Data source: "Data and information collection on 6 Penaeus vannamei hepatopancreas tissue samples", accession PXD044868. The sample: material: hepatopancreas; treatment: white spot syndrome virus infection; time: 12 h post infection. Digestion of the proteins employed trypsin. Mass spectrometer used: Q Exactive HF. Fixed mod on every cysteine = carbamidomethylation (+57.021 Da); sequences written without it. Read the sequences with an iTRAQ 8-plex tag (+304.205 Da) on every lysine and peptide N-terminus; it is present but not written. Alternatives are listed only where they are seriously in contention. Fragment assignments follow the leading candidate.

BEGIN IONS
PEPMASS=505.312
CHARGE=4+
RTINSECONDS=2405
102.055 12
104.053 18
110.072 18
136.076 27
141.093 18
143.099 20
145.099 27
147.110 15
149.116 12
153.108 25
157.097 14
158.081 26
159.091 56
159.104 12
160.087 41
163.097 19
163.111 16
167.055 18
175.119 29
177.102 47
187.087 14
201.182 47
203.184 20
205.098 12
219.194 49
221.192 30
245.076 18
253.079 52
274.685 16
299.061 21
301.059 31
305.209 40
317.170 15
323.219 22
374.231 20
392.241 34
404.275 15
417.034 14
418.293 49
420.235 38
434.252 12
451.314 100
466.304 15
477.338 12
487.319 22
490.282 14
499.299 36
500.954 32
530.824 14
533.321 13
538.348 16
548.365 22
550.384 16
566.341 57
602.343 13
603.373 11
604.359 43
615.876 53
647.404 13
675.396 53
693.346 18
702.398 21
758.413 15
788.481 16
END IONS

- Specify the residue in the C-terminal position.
  The residue is arginine (R).

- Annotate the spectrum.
  175.119 -> y1 +R, 499.299 -> y4 +PNI, 466.304 -> y5²⁺ +K, 530.824 -> y6²⁺ +E, 566.341 -> y7²⁺ +A, 615.876 -> y8²⁺ +V, 418.293 -> b1 +L, 604.359 -> b3 +EG, 675.396 -> b4 +A, 788.481 -> b5 +I, 647.404 -> a4, 102.055 -> imm(E)

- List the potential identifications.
  LEGAIVAEKPNIR
Conf.: very strong, 99%
Other contenders: n/a

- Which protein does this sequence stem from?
  vesicle-fusing ATPase (C7M84_015803, A0A3R7PBU3), residues 113 to 125.

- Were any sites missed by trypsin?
  No missed cleavages.